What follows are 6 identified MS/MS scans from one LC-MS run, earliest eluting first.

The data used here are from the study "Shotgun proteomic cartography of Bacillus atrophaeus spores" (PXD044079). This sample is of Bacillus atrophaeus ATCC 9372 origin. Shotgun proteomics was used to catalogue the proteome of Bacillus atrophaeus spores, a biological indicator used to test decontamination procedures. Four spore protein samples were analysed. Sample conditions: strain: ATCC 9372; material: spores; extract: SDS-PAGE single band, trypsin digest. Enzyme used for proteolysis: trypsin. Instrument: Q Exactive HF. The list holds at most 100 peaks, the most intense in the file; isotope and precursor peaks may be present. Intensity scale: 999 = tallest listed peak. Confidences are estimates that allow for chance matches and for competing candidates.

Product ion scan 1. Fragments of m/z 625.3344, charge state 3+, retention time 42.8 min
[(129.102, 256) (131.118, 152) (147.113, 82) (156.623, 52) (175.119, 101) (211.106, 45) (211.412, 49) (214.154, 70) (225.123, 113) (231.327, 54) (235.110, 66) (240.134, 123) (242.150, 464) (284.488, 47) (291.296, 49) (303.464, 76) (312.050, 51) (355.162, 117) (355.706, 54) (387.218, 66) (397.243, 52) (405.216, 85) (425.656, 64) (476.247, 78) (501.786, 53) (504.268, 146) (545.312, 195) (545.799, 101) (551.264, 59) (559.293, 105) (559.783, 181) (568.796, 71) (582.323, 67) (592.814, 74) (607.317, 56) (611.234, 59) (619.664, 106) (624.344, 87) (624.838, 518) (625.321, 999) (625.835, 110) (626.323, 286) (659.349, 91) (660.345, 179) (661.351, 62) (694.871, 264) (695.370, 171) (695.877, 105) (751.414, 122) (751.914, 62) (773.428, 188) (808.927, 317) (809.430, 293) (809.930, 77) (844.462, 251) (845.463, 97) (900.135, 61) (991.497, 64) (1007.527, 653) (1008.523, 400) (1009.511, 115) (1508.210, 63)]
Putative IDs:
1) EKDIALDLHEREHLR	90%
Fragment annotation:
| m/z | ion |
|---|---|
| 175.119 | y1 |
| 240.134 | b2-H2O |
| 355.162 | b3-H2O |
| 355.706 | y5 2+ |
| 582.323 | y14 3+ |
| 659.349 | y10 2+ |
| 694.871 | y11 2+ |
| 695.370 | y11 2+ M+1 |
| 695.877 | y11 2+ M+2 |
| 751.414 | y12 2+ |
| 751.914 | y12 2+ M+1 |
| 808.927 | y13 2+ |
| 809.430 | y13 2+ M+1 |
| 809.930 | y13 2+ M+2 |

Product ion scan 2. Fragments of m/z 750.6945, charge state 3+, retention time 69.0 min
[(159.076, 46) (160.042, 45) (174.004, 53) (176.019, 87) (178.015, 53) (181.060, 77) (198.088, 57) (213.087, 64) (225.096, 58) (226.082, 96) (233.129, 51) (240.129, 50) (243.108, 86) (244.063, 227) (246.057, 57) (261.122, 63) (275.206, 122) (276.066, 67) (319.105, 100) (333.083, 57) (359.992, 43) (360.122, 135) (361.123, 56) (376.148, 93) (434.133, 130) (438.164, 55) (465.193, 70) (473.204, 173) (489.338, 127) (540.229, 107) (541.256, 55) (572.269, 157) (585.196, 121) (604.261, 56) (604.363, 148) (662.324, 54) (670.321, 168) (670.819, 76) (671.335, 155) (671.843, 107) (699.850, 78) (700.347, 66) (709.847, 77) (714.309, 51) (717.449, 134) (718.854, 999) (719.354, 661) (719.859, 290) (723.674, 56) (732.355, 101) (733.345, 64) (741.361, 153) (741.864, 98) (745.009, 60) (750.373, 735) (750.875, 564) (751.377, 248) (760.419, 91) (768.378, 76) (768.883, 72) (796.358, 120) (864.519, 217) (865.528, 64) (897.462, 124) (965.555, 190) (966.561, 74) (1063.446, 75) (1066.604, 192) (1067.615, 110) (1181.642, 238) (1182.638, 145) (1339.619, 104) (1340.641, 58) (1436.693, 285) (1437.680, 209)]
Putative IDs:
1) QNPDM[+15.9949]LVPPETDHGTVENLK	90%
Fragment annotation:
| m/z | ion |
|---|---|
| 225.096 | b2-H2O |
| 226.082 | b2-NH3 |
| 243.108 | b2 |
| 360.122 | PDM[+15.9949] internal |
| 361.123 | PDM[+15.9949] internal M+1 |
| 376.148 | DM[+15.9949]L internal |
| 438.164 | b4-NH3 |
| 473.204 | PDM[+15.9949]L internal |
| 540.229 | PPETD internal |
| 572.269 | PDM[+15.9949]LV internal |
| 585.196 | b5-NH3 |
| 670.321 | y12 2+ |
| 670.819 | y12 2+ M+1 |
| 709.847 | y13-H2O 2+ |
| 718.854 | y13 2+ |
| 719.354 | y13 2+ M+1 |
| 719.859 | y13 2+ M+2 |
| 745.009 | precursor-NH3 3+ |
| 750.373 | b7-CH4SO |
| 751.377 | b7-CH4SO M+1 |
| 760.419 | y7 |
| 768.378 | y14 2+ |
| 768.883 | y14 2+ M+1 |
| 796.358 | b7-H2O |
| 897.462 | y8 |
| 1339.619 | y12 |
| 1436.693 | y13 |

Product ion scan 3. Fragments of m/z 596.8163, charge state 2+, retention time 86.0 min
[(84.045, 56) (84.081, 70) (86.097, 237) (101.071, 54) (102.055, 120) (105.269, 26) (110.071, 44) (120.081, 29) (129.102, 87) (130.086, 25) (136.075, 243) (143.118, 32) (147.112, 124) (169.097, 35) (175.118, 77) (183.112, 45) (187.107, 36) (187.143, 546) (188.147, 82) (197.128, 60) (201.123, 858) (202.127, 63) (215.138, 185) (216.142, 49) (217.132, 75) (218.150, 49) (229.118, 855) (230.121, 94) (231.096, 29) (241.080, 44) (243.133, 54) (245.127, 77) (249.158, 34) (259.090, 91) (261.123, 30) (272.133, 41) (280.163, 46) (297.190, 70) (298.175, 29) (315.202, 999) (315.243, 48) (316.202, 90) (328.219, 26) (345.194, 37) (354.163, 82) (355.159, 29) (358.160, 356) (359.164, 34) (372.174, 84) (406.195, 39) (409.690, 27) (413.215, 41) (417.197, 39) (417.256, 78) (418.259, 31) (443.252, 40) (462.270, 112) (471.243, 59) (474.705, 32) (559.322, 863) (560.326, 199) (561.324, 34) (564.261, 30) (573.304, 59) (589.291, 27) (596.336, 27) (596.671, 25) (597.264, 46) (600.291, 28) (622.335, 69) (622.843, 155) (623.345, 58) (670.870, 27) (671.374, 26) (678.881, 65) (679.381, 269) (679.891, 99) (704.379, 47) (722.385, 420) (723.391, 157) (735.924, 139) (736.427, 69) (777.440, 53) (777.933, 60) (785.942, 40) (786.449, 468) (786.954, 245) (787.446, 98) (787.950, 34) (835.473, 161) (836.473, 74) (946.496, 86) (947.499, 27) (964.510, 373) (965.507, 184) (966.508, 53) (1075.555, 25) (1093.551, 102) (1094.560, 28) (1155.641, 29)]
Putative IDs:
1) VEELYPFPAK	99%
Fragment annotation:
| m/z | ion |
|---|---|
| 84.045 | immonium E-H2O |
| 84.081 | immonium K-NH3 |
| 86.097 | immonium L/I |
| 102.055 | immonium E |
| 120.081 | immonium F |
| 129.102 | y1-H2O |
| 130.086 | y1-NH3 |
| 136.075 | immonium Y |
| 147.112 | y1 |
| 169.097 | PA internal |
| 201.123 | a2 |
| 202.127 | a2 M+1 |
| 215.138 | EL-CO internal |
| 216.142 | EL-CO internal M+1 |
| 217.132 | PF-CO internal |
| 218.150 | y2 |
| 229.118 | b2 |
| 230.121 | b2 M+1 |
| 231.096 | EE-CO internal |
| 241.080 | EE-H2O internal |
| 243.133 | EL internal |
| 245.127 | PF internal |
| 259.090 | EE internal |
| 261.123 | YP internal |
| 280.163 | y5 2+ |
| 297.190 | y3-H2O |
| 298.175 | y3-NH3 |
| 315.202 | y3 |
| 316.202 | y3 M+1 |
| 354.163 | EEL-H2O internal |
| 358.160 | b3 |
| 359.164 | b3 M+1 |
| 372.174 | EEL internal |
| 406.195 | ELY internal |
| 413.215 | PFPA internal |
| 443.252 | a4 |
| 462.270 | y4 |
| 471.243 | b4 |
| 559.322 | y5 |
| 560.326 | y5 M+1 |
| 561.324 | y5 M+2 |
| 722.385 | y6 |
| 723.391 | y6 M+1 |
| 835.473 | y7 |
| 836.473 | y7 M+1 |
| 946.496 | y8-H2O |
| 947.499 | y8-H2O M+1 |
| 964.510 | y8 |
| 965.507 | y8 M+1 |
| 966.508 | y8 M+2 |
| 1093.551 | y9 |
| 1094.560 | y9 M+1 |

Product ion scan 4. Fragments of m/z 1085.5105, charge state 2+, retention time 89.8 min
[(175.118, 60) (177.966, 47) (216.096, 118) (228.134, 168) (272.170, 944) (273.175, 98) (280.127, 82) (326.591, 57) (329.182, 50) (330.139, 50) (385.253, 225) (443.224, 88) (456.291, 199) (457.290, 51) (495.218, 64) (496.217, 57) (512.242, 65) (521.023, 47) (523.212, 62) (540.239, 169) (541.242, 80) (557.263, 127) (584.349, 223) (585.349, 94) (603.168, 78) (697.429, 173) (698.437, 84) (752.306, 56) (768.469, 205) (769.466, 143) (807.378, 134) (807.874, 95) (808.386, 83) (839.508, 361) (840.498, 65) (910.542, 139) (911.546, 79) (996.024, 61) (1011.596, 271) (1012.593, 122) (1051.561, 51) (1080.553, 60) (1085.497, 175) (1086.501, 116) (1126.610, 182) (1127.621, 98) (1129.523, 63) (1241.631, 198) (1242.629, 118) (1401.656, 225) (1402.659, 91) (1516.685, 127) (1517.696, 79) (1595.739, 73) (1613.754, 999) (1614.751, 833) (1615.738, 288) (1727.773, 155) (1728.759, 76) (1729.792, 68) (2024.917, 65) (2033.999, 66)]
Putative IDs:
1) INTNNPDC[+57.0215]DDTAAALQAIPR	99%
Fragment annotation:
| m/z | ion |
|---|---|
| 175.118 | y1 |
| 216.096 | NT internal |
| 228.134 | b2 |
| 272.170 | y2 |
| 273.175 | y2 M+1 |
| 329.182 | b3 |
| 330.139 | NTN internal |
| 385.253 | y3 |
| 443.224 | b4 |
| 456.291 | y4 |
| 540.239 | b5-NH3 |
| 541.242 | b5-NH3 M+1 |
| 557.263 | b5 |
| 584.349 | y5 |
| 585.349 | y5 M+1 |
| 603.168 | PDC[+57.0215]DD internal |
| 697.429 | y6 |
| 698.437 | y6 M+1 |
| 752.306 | b7-NH3 |
| 768.469 | y7 |
| 769.466 | y7 M+1 |
| 807.378 | y15 2+ |
| 807.874 | y15 2+ M+1 |
| 839.508 | y8 |
| 910.542 | y9 |
| 911.546 | y9 M+1 |
| 1011.596 | y10 |
| 1012.593 | y10 M+1 |
| 1126.610 | y11 |
| 1127.621 | y11 M+1 |
| 1241.631 | y12 |
| 1242.629 | y12 M+1 |
| 1401.656 | y13 |
| 1402.659 | y13 M+1 |
| 1516.685 | y14 |
| 1517.696 | y14 M+1 |
| 1595.739 | y15-H2O |
| 1613.754 | y15 |
| 1614.751 | y15 M+1 |
| 1727.773 | y16 |

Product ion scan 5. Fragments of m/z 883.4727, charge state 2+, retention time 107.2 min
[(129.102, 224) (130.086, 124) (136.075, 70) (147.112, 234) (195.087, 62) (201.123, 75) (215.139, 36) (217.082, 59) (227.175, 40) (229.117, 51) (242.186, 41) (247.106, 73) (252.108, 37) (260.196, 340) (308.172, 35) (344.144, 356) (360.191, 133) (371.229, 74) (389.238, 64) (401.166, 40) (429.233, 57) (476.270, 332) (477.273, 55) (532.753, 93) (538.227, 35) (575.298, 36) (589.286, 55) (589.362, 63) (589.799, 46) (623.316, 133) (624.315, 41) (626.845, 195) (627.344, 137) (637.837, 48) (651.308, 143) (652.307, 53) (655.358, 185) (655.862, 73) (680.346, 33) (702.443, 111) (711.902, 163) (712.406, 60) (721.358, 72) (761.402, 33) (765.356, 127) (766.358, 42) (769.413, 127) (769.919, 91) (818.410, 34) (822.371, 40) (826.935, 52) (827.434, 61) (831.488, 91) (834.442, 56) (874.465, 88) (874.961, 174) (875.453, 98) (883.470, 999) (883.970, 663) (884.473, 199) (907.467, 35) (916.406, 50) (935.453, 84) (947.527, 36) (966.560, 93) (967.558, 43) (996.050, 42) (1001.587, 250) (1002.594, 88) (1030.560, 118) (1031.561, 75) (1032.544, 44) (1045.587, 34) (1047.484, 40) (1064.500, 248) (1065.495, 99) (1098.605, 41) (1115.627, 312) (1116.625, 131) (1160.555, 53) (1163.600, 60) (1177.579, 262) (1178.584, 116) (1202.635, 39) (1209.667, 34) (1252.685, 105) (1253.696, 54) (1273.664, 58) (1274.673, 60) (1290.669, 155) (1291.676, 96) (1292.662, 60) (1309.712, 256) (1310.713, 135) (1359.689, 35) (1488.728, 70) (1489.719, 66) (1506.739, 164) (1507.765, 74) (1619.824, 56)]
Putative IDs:
1) LDDIGHNGLELISEIK	99%
Fragment annotation:
| m/z | ion |
|---|---|
| 129.102 | y1-H2O |
| 130.086 | y1-NH3 |
| 147.112 | y1 |
| 195.087 | GH internal |
| 201.123 | a2 |
| 217.082 | SE internal |
| 227.175 | LI internal |
| 229.117 | b2 |
| 242.186 | y2-H2O |
| 252.108 | HN internal |
| 260.196 | y2 |
| 308.172 | IGH internal |
| 344.144 | b3 |
| 371.229 | y3-H2O |
| 389.238 | y3 |
| 401.166 | DDIG internal |
| 476.270 | y4 |
| 477.273 | y4 M+1 |
| 532.753 | b10 2+ |
| 589.362 | y5 |
| 623.316 | a6 |
| 624.315 | a6 M+1 |
| 626.845 | y11 2+ |
| 627.344 | y11 2+ M+1 |
| 651.308 | b6 |
| 652.307 | b6 M+1 |
| 655.358 | y12 2+ |
| 655.862 | y12 2+ M+1 |
| 680.346 | b13-H2O 2+ |
| 702.443 | y6 |
| 711.902 | y13 2+ |
| 712.406 | y13 2+ M+1 |
| 765.356 | b7 |
| 766.358 | b7 M+1 |
| 769.413 | y14 2+ |
| 769.919 | y14 2+ M+1 |
| 818.410 | y15-NH3 2+ |
| 822.371 | b8 |
| 826.935 | y15 2+ |
| 827.434 | y15 2+ M+1 |
| 831.488 | y7 |
| 874.465 | precursor-H2O 2+ |
| 874.961 | precursor-NH3 2+ |
| 883.470 | precursor 2+ |
| 883.970 | precursor 2+ M+1 |
| 884.473 | precursor 2+ M+2 |
| 935.453 | b9 |
| 1001.587 | y9 |
| 1002.594 | y9 M+1 |
| 1047.484 | b10-NH3 |
| 1064.500 | b10 |
| 1065.495 | b10 M+1 |
| 1098.605 | y10-NH3 |
| 1115.627 | y10 |
| 1116.625 | y10 M+1 |
| 1160.555 | b11-NH3 |
| 1177.579 | b11 |
| 1178.584 | b11 M+1 |
| 1252.685 | y11 |
| 1253.696 | y11 M+1 |
| 1290.669 | b12 |
| 1291.676 | b12 M+1 |
| 1309.712 | y12 |
| 1310.713 | y12 M+1 |
| 1359.689 | b13-H2O |
| 1488.728 | b14-H2O |
| 1489.719 | b14-H2O M+1 |
| 1506.739 | b14 |
| 1619.824 | b15 |

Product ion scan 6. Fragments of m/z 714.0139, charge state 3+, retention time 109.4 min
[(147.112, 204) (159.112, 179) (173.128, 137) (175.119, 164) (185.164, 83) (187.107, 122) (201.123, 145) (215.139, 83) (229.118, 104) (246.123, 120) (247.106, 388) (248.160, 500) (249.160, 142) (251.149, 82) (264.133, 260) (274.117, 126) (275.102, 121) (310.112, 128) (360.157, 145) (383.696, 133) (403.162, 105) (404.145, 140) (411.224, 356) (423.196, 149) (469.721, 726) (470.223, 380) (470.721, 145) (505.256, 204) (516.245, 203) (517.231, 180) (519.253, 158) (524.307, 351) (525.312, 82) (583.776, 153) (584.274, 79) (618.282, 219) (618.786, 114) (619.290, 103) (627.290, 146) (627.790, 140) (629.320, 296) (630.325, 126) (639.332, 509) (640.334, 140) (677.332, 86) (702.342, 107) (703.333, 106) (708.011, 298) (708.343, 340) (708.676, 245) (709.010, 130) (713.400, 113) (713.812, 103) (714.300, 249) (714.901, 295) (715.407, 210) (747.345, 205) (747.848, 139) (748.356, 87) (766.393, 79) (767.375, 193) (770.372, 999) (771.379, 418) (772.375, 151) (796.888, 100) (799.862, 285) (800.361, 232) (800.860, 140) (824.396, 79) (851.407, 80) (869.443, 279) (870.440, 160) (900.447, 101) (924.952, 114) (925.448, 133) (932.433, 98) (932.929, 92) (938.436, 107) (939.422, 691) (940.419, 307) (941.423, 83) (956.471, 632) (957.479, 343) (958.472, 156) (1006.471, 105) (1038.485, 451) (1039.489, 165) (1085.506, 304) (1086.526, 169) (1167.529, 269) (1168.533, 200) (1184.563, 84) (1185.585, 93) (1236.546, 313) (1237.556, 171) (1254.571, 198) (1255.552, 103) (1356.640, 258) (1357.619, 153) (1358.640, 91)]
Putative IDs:
1) QYEILHGDVESVMDLYTK	99%
Fragment annotation:
| m/z | ion |
|---|---|
| 147.112 | y1 |
| 159.112 | SV-CO internal |
| 187.107 | SV internal |
| 201.123 | VE-CO internal |
| 229.118 | VE internal |
| 248.160 | y2 |
| 249.160 | y2 M+1 |
| 251.149 | LH internal |
| 264.133 | a2 |
| 274.117 | b2-H2O |
| 275.102 | b2-NH3 |
| 310.112 | HGD internal |
| 360.157 | MDL internal |
| 383.696 | b6-H2O 2+ |
| 403.162 | b3-H2O |
| 404.145 | b3-NH3 |
| 411.224 | y3 |
| 423.196 | LHGD internal |
| 469.721 | b8-H2O 2+ |
| 470.223 | b8-H2O 2+ M+1 |
| 470.721 | b8-H2O 2+ M+2 |
| 516.245 | b4-H2O |
| 517.231 | b4-NH3 |
| 519.253 | b9-H2O 2+ |
| 524.307 | y4 |
| 525.312 | y4 M+1 |
| 583.776 | b10-H2O 2+ |
| 584.274 | b10-H2O 2+ M+1 |
| 627.290 | b11-H2O 2+ |
| 627.790 | b11-H2O 2+ M+1 |
| 629.320 | b5-H2O |
| 630.325 | b5-H2O M+1 |
| 639.332 | y5 |
| 640.334 | y5 M+1 |
| 708.011 | precursor-H2O 3+ |
| 708.343 | precursor-H2O 3+ M+1 |
| 708.676 | precursor-H2O 3+ M+2 |
| 709.010 | precursor-H2O 3+ M+3 |
| 747.345 | y13 2+ |
| 747.848 | y13 2+ M+1 |
| 748.356 | y13 2+ M+2 |
| 766.393 | b6-H2O |
| 767.375 | b6-NH3 |
| 770.372 | y6 |
| 771.379 | y6 M+1 |
| 799.862 | b14-H2O 2+ |
| 800.361 | b14-H2O 2+ M+1 |
| 800.860 | b14-H2O 2+ M+2 |
| 824.396 | b7-NH3 |
| 869.443 | y7 |
| 870.440 | y7 M+1 |
| 924.952 | y16 2+ |
| 925.448 | y16 2+ M+1 |
| 938.436 | b8-H2O |
| 939.422 | b8-NH3 |
| 940.419 | b8-NH3 M+1 |
| 941.423 | b8-NH3 M+2 |
| 956.471 | y8 |
| 957.479 | y8 M+1 |
| 1006.471 | y17 2+ |
| 1038.485 | b9-NH3 |
| 1039.489 | b9-NH3 M+1 |
| 1085.506 | y9 |
| 1167.529 | b10-NH3 |
| 1168.533 | b10-NH3 M+1 |
| 1184.563 | b10 |
| 1254.571 | b11-NH3 |
| 1356.640 | y12 |